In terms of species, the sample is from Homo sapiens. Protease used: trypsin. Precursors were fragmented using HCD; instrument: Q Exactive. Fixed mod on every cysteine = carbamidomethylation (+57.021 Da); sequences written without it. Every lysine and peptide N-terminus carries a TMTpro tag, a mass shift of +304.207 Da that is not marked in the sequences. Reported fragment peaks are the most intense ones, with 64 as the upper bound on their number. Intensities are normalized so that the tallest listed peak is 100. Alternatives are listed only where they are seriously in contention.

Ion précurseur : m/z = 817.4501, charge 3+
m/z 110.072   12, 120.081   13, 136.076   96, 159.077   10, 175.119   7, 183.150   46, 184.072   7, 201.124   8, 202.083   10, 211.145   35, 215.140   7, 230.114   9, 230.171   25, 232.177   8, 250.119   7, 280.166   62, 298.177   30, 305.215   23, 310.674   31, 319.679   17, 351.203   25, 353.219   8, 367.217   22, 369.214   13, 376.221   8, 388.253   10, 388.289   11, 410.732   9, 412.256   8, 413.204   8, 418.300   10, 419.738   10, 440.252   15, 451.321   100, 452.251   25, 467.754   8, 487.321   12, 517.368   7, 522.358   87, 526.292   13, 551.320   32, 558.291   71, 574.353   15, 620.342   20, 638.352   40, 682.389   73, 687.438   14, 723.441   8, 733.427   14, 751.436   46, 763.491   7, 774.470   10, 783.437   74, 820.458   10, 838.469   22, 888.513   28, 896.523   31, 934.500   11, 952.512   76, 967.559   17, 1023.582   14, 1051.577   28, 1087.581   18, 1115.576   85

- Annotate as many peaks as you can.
  451.321 (y1+), 522.358 (y2+), 682.389 (y3+), 783.437 (y4+), 896.523 (y5+), 967.559 (y6+), 452.251 (b1+), 551.320 (b2+), 638.352 (b3+), 751.436 (b4+), 838.469 (b5+), 952.512 (b6+), 1115.576 (b7+), 440.252 (y5-NH3++), 487.321 (b2-CH4SO+), 574.353 (b3-CH4SO+), 620.342 (b3-H2O+), 687.438 (b4-CH4SO+), 733.427 (b4-H2O+), 774.470 (b5-CH4SO+), 820.458 (b5-H2O+), 888.513 (b6-CH4SO+), 934.500 (b6-H2O+), 1051.577 (b7-CH4SO+), 723.441 (a4+), 1087.581 (a7+), 159.077 (internal-SA), 183.150 (internal-PL-CO), 184.072 (internal-SN-H2O), 201.124 (internal-SI), 202.083 (internal-SN), 211.145 (internal-PL), 215.140 (internal-LT), 230.114 (internal-SAA), 280.166 (internal-PLS-H2O), 298.177 (internal-PLS), 369.214 (internal-PLSA), 136.076 (imm Y), 305.215 (intact tag)

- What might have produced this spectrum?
  M(+15.99)VSISNYPLSAALTCAK
Estimated confidence: 99%

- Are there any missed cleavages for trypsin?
  None present.

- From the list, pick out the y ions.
  y1, y2, y3, y4, y5 and y6.

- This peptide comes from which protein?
  Ribosomal RNA small subunit methyltransferase NEP1 (EMG1, Q92979), residues 216 to 232.

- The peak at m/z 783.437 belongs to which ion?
  Assignment for m/z 783.437: y4+, i.e. the last 4 residues (TCAK), charge 1+.